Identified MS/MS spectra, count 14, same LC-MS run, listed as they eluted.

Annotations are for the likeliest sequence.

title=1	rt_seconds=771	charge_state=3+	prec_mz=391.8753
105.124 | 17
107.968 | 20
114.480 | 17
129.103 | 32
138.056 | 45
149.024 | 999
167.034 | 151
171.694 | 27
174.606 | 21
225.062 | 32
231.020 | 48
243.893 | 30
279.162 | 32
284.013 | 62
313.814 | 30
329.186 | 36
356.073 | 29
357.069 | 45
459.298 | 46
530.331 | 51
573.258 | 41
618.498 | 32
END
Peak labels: {"459.298": "y4", "530.331": "y5", "329.186": "b3", "573.258": "b5", "129.103": "y1-H2O"}
Top hit: KAEEDAALQAK
Probability correct: 0.90
Order taken from the database: K1-E3, E4-D5, L8-K11

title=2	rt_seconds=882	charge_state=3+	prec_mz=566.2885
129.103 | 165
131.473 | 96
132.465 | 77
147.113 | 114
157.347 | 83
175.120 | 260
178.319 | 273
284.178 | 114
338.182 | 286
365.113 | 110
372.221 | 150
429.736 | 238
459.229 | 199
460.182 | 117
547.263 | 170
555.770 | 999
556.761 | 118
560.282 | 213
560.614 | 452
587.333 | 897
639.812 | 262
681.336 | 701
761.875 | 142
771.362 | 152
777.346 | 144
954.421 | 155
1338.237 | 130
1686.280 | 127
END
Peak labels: {"175.120": "y1", "587.333": "y5", "429.736": "y7²⁺", "459.229": "b4", "555.770": "b10²⁺", "639.812": "b12²⁺", "761.875": "b14²⁺", "547.263": "b10-NH3²⁺", "560.282": "prec-H2O³⁺", "560.614": "prec-NH3³⁺"}
Top hit: RSSQPPADRDPAPFR
Probability correct: 0.90
Order taken from the database: R1-Q4, P5-D8, R9-D10, P11-A12, P13-F14

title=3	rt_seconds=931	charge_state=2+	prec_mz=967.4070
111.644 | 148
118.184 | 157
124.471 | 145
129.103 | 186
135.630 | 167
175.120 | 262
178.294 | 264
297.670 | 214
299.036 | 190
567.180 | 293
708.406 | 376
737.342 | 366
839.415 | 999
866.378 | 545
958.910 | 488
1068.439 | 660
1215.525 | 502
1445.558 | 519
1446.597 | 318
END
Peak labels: {"175.120": "y1", "1445.558": "y12", "866.378": "b8", "1068.439": "b10", "958.910": "prec-NH3²⁺"}
Top hit: KSSADTEFSDEC[Carbamidomethyl]TTAER
Probability correct: 0.90
Order taken from the database: K1-D5, T6-F8, S9-D10, E11-E16

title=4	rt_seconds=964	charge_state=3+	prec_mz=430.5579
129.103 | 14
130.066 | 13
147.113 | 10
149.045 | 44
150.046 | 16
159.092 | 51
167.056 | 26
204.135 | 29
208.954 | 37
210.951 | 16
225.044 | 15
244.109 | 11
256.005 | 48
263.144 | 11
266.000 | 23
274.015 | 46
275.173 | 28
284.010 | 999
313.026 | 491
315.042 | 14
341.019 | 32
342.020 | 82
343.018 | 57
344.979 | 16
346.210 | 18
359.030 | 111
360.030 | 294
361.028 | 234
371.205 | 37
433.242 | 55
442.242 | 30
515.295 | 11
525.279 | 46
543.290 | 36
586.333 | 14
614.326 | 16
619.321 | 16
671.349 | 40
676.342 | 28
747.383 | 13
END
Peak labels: {"147.113": "y1", "204.135": "y2", "275.173": "y3", "346.210": "y4", "433.242": "y5", "619.321": "y6", "676.342": "y7", "747.383": "y8", "371.205": "b3", "442.242": "b4", "543.290": "b5", "614.326": "b6", "671.349": "b7", "129.103": "y1-H2O", "525.279": "b5-H2O", "263.144": "b5-H2O²⁺", "515.295": "a5", "586.333": "a6", "159.092": "immonium W"}
Top hit: RVDATAGWSAAGK
Probability correct: 0.90
Order taken from the database: R1-D3

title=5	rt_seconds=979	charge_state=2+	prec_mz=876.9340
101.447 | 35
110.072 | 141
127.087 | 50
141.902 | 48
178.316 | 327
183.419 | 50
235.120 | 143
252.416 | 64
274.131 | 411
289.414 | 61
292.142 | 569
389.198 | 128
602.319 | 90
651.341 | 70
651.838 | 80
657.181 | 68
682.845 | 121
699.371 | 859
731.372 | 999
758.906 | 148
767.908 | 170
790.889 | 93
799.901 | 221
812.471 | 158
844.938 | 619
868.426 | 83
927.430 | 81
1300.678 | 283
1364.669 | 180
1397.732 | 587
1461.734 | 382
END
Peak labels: {"682.845": "y13²⁺", "1461.734": "y14", "731.372": "y14²⁺", "799.901": "y15²⁺", "292.142": "b3", "389.198": "b4", "651.838": "b14²⁺", "1300.678": "y13-CH4SO", "1397.732": "y14-CH4SO", "699.371": "y14-CH4SO²⁺", "790.889": "y15-H2O²⁺", "274.131": "b3-H2O", "127.087": "a2", "844.938": "prec-CH4SO²⁺", "868.426": "prec-NH3²⁺", "235.120": "int. PH", "110.072": "immonium H"}
Top hit: GPHPPGGLLGHGPQEM[Oxidation]R
Probability correct: 0.90
Order taken from the database: G1-P2, P5-Q14, E15-R17

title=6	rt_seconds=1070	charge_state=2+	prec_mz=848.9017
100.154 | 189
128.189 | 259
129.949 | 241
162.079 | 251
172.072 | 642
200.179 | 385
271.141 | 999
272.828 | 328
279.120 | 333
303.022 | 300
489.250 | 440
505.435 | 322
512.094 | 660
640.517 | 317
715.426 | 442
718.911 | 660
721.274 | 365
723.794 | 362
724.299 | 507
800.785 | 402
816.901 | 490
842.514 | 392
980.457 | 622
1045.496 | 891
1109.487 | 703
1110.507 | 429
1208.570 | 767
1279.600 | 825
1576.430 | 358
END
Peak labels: {"980.457": "y8", "1109.487": "y9", "1208.570": "y10", "1279.600": "y11", "172.072": "b2", "271.141": "b3", "489.250": "b5", "1045.496": "y9-CH4SO", "816.901": "prec-CH4SO²⁺"}
Top hit: GNVFAVEAENREM[Oxidation]SK
Probability correct: 0.90
Order taken from the database: G1-N2, A8-K15

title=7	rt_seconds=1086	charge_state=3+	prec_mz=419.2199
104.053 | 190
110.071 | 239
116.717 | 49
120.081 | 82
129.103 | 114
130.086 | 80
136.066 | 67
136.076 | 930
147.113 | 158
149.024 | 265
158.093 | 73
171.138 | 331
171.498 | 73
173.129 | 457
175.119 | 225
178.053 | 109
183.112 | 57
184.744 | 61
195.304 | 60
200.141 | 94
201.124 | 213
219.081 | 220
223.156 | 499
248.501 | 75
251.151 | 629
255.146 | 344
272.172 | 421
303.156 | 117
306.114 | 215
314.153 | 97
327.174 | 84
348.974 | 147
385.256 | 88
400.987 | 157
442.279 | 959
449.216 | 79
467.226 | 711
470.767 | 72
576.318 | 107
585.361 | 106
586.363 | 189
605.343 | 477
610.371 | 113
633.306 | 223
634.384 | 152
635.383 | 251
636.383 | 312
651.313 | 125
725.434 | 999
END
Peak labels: {"175.119": "y1", "272.172": "y2", "385.256": "y3", "442.279": "y4", "605.343": "y5", "251.151": "b2", "467.226": "b4", "651.313": "b6", "158.093": "y1-NH3", "255.146": "y2-NH3", "449.216": "b4-H2O", "633.306": "b6-H2O", "223.156": "a2", "110.071": "immonium H", "136.076": "immonium Y"}
Top hit: HLTDPSYGIPR
Probability correct: 0.99
Order taken from the database: H1-L2, T3-D4, P5-S6

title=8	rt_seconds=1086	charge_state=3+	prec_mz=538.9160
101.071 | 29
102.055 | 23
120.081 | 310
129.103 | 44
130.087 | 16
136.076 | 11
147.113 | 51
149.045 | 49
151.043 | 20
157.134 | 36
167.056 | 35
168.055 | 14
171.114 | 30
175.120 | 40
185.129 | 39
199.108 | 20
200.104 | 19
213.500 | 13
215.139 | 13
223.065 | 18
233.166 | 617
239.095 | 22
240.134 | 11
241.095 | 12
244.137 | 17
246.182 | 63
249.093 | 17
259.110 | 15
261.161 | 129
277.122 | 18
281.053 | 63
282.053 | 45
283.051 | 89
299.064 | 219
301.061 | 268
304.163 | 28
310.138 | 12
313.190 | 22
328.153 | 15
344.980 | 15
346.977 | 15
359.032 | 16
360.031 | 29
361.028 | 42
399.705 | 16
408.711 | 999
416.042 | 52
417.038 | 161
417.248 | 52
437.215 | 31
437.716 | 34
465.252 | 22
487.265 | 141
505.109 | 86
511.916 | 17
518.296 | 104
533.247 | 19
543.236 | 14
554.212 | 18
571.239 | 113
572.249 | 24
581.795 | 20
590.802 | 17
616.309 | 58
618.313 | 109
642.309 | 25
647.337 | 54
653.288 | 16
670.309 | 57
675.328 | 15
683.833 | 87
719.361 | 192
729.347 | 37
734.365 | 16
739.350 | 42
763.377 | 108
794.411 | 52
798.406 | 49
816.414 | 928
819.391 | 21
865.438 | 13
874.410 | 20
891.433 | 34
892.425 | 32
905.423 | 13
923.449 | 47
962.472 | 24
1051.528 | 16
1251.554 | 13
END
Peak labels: {"175.120": "y1", "304.163": "y2", "417.248": "y3", "518.296": "y4", "647.337": "y5", "794.411": "y6", "923.449": "y7", "590.802": "y9²⁺", "437.215": "y10³⁺", "683.833": "y11²⁺", "734.365": "y12²⁺", "249.093": "b2", "581.795": "y9-H2O²⁺", "675.328": "y11-NH3²⁺", "533.247": "prec-NH3³⁺", "102.055": "immonium E", "120.081": "immonium F"}
Top hit: M[Oxidation]TGEEKEFETIER
Probability correct: 0.90
Order taken from the database: E5-K6
Probable second peptide in the scan: LAQFEPSQR (2+), giving b2 185.129, b3 313.190, y4 487.265, y5 616.309, y6 763.377, y7 891.433, y8 962.472

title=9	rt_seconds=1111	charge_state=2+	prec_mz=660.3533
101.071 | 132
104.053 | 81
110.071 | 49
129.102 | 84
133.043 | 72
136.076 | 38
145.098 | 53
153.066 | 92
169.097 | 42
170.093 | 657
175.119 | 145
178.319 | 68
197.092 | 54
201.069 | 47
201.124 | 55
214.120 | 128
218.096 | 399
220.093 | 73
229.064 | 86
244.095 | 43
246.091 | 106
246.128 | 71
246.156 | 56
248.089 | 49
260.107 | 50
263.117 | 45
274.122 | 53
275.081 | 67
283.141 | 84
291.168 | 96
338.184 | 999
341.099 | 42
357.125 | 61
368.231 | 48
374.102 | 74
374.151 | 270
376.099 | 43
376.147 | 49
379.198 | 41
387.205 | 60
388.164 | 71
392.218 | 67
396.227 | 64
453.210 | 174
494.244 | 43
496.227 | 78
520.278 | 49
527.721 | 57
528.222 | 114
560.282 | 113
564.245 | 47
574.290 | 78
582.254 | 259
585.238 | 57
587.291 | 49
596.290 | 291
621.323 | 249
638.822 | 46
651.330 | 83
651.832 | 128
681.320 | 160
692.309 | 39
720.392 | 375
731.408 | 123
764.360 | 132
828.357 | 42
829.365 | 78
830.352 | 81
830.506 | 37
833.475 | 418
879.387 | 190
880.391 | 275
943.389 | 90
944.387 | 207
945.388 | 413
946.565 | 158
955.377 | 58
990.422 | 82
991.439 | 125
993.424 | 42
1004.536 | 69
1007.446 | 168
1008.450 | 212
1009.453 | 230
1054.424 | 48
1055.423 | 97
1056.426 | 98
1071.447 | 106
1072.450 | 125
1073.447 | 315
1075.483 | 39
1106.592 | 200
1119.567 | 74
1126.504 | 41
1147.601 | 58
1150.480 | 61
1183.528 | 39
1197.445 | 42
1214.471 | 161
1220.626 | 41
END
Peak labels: {"291.168": "y3", "392.218": "y4", "520.278": "y5", "621.323": "y6", "720.392": "y7", "833.475": "y8", "946.565": "y9", "1106.592": "y10", "1220.626": "y11", "214.120": "b2", "374.151": "b3", "129.102": "y1-H2O", "197.092": "b2-NH3", "357.125": "b3-NH3", "101.071": "immonium Q", "133.043": "immonium C(cam)"}
Top hit: VNC[Carbamidomethyl]LLVTQTSGK
Probability correct: 0.99
Order taken from the database: S10-K12
Probable second peptide in the scan: NMQDM[Oxidation]VEDYR (2+), giving y1 175.119, b2 246.091, y2 338.184, y3 453.210, y4 582.254, y5 681.320, y6 828.357, y7 943.389, y8 1071.447

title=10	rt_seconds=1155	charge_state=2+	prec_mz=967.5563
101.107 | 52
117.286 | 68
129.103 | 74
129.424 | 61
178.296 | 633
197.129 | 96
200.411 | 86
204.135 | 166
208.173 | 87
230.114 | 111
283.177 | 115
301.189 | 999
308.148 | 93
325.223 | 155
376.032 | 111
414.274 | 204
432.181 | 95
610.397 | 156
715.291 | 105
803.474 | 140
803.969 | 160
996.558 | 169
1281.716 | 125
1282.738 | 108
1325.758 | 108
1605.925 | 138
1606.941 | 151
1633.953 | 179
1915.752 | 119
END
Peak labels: {"204.135": "y2", "301.189": "y3", "414.274": "y4", "610.397": "y6", "1281.716": "y14", "1605.925": "y17", "803.474": "y17²⁺", "230.114": "b3", "1633.953": "b18", "129.103": "y1-H2O", "283.177": "y3-H2O", "197.129": "int. VP", "325.223": "int. PVK", "101.107": "immonium K", "803.969": "y17²⁺+i", "1606.941": "y17+i"}
Top hit: AASVPVKGSLGQGTAPVLPGK
Probability correct: 0.90
Order taken from the database: A1-S3, P5-K7, G8-A15, P16-V17, G20-K21

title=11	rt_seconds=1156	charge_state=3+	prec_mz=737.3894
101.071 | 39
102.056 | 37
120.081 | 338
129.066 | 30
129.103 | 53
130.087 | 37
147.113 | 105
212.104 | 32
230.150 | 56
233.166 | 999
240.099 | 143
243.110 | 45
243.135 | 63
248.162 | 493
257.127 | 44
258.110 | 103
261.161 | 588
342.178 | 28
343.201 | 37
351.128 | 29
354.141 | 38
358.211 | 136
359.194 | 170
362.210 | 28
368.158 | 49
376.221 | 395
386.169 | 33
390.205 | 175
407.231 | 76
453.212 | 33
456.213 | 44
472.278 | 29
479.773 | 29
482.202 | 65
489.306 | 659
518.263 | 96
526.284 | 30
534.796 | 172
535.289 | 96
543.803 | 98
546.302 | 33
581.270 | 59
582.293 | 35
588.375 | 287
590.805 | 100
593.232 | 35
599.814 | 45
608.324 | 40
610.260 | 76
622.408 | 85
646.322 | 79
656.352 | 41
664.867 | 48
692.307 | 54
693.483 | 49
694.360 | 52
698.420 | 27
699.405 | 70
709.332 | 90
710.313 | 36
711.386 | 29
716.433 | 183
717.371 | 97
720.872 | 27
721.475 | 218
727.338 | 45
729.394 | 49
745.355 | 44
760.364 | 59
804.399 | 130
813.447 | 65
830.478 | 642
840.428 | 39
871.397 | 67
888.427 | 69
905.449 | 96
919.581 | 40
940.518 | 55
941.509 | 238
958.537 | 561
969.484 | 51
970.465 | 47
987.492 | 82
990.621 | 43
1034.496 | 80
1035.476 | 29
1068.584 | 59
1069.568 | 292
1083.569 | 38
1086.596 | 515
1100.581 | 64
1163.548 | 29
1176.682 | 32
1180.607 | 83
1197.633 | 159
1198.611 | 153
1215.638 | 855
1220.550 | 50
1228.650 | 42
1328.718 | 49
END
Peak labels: {"546.302": "y5", "717.371": "y7", "359.194": "y7²⁺", "804.399": "y8", "905.449": "y9", "1034.496": "y10", "1163.548": "y11", "1220.550": "y12", "745.355": "y15²⁺", "622.408": "b6", "721.475": "b7", "919.581": "b9", "990.621": "b10", "1176.682": "b12", "888.427": "y9-NH3", "969.484": "y20-NH3²⁺", "120.081": "b2-NH3²⁺", "693.483": "a7", "102.056": "immonium E"}
Top hit: VRGPIVVPTAGEETSGNSGNLR
Probability correct: 0.90
Order taken from the database: V1-V6, P8-T9, G16-N17, S18-R22

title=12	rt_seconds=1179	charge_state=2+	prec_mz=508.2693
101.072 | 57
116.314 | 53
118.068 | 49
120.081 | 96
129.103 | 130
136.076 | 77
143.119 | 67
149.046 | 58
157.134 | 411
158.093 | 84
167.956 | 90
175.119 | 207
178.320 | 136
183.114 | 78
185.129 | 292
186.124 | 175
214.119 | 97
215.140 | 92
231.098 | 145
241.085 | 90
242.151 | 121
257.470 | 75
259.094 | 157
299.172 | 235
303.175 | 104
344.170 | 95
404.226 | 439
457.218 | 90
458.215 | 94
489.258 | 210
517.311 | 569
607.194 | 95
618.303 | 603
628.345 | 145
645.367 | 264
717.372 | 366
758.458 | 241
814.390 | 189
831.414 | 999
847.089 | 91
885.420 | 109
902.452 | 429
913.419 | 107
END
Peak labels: {"175.119": "y1", "489.258": "y3", "618.303": "y4", "717.372": "y5", "831.414": "y6", "902.452": "y7", "185.129": "b2", "299.172": "b3", "158.093": "y1-NH3", "344.170": "y2-NH3", "814.390": "y6-NH3", "885.420": "y7-NH3", "157.134": "a2", "186.124": "int. NV-CO", "214.119": "int. NV", "101.072": "immonium Q"}
Top hit: LANVEQWR
Probability correct: 0.99
Order taken from the database: Q6-W7

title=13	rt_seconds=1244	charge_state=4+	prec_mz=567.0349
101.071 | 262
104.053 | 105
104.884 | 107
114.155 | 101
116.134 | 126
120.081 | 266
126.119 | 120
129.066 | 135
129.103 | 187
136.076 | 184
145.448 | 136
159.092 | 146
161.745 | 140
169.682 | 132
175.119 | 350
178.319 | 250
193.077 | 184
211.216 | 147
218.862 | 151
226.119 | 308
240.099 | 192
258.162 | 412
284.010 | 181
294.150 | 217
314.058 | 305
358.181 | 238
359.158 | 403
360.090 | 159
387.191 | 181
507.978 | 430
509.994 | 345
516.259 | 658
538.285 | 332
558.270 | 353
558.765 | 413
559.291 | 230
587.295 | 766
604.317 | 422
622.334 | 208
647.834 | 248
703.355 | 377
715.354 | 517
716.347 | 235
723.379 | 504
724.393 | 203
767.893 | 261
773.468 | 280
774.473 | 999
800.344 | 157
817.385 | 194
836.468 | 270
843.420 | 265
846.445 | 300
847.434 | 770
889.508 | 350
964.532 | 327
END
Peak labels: {"175.119": "y1", "159.092": "y4³⁺", "622.334": "y5", "723.379": "y6", "836.468": "y7", "964.532": "y8", "647.834": "y11²⁺", "516.259": "b4", "587.295": "b5", "294.150": "b5²⁺", "715.354": "b6", "358.181": "b6²⁺", "843.420": "b7", "604.317": "y5-H2O", "538.285": "y9-NH3²⁺", "703.355": "y12-NH3²⁺", "101.071": "immonium Q", "104.053": "immonium M", "120.081": "immonium F"}
Top hit: RPDFAQQQAMQQLTFDGKR
Probability correct: 0.99
Order taken from the database: R1-F4, A9-Q11, D16-K18

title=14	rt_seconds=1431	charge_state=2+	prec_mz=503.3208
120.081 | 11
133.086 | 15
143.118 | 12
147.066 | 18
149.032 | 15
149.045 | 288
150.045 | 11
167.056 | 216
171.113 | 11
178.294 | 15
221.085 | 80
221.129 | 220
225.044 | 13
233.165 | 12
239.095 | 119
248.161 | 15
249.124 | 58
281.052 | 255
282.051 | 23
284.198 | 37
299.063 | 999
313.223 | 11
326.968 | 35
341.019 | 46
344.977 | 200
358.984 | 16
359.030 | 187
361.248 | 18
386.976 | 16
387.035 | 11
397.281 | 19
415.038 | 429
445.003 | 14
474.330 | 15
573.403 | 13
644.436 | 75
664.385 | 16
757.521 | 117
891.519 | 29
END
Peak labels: {"248.161": "y2", "361.248": "y3", "474.330": "y4", "573.403": "y5", "644.436": "y6", "757.521": "y7", "249.124": "b2", "221.129": "a2", "120.081": "immonium F"}
Top hit: TFIAVLLTK
Probability correct: 0.90
Order taken from the database: T1-F2, T8-K9

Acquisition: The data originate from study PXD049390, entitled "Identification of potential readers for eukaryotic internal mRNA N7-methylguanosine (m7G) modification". Derived from Homo sapiens. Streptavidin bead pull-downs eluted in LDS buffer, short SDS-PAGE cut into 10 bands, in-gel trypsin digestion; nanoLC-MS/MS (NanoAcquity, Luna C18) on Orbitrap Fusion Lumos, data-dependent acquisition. Recorded for this sample: strain: HepG2; material: cell lysate; extract: biotinylated RNA probe streptavidin pull-down; fraction: gel band 02. Digestion enzyme: trypsin. Mass spectrometer used: Orbitrap Fusion Lumos.